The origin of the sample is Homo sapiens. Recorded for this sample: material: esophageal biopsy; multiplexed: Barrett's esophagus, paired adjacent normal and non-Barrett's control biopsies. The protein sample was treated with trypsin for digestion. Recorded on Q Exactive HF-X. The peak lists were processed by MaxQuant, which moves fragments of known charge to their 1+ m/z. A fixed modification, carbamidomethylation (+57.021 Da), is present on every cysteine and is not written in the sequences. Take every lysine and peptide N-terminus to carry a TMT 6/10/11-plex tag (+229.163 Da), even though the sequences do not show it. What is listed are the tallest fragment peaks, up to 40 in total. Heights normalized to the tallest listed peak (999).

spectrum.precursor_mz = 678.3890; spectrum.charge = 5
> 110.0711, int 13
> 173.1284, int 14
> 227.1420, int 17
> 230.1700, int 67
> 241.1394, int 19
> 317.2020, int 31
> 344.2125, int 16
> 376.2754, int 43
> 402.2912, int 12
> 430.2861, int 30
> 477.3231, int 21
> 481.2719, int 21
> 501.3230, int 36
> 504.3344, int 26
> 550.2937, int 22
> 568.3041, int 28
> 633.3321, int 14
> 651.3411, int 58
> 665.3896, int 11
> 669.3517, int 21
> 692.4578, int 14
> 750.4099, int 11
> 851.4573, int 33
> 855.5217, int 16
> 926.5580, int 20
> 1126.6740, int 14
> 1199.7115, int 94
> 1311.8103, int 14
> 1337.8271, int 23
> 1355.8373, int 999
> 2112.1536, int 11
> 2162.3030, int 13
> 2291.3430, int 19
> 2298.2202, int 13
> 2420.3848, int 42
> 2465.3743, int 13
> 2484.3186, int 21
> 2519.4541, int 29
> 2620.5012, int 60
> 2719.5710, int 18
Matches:
* NHSTVTVEEAKAEKETELSLQK: near certain, 99%
Elemental formula: C136[13C]16H255N33[15N]4O48; Calculated monoisotopic mass: 3386.9068 Da; Mass error: +0.5 ppm; Backbone bonds with an ion: 11 of 21; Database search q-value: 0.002; Protein: Tripartite motif-containing protein 29 (TRIM29, Q14134); Position in protein: 254-275; Organism: Homo sapiens
Assignments: [(376.28, "y1"), (504.33, "y2"), (2162.30, "y13"), (2291.34, "y14"), (2420.38, "y15"), (2519.45, "y16"), (2620.50, "y17"), (2719.57, "y18"), (344.21, "b1"), (481.27, "b2"), (241.14, "b2(2+)"), (568.30, "b3"), (669.35, "b4"), (550.29, "b3-18"), (651.34, "b4-18"), (750.41, "b5-18"), (851.46, "b6-18"), (110.07, "immonium H"), (230.17, "tag ion")]